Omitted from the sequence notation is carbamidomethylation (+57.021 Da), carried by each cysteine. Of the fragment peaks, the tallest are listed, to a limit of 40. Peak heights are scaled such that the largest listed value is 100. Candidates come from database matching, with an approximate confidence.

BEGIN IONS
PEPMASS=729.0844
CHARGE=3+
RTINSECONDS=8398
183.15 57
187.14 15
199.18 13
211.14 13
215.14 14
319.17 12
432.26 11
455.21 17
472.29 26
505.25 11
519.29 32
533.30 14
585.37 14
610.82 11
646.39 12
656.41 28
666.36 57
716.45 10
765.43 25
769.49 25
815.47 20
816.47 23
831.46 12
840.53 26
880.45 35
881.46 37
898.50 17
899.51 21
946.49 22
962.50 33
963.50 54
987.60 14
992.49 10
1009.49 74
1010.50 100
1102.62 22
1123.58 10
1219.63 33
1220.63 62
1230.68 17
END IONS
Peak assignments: {"533.30": "y5", "646.39": "y6 +L", "831.46": "y8 +GQ", "946.49": "y9 +D", "211.14": "b2 +LP", "716.45": "b7", "183.15": "a2"}
Candidate: LPGVVHIPLAELDGQLASLSR
Confidence: 0.90
Formula: C98H165N27O29 | Calculated monoisotopic mass: 2184.2267 Da | Share of listed intensity explained: 13% | Neutral mass: 2184.231 Da | Stretches of unproven order: L1-P2, G3-I7, P8-L12, G14-Q15, A17-R21
Probably co-isolated: LIQDFALALPSLR [z=2] - y4 472.29, y5 585.37, y6 656.41, y7 769.49, y8 840.53, y9 987.60, y10 1102.62, y11 1230.68

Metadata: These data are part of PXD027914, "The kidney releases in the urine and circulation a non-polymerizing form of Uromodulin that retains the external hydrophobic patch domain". Experimental condition: organism: Homo sapiens; method: Orbitrap Fusion Lumos, trypsin digest, EThcD. Digestion: trypsin. Fragmented using HCD.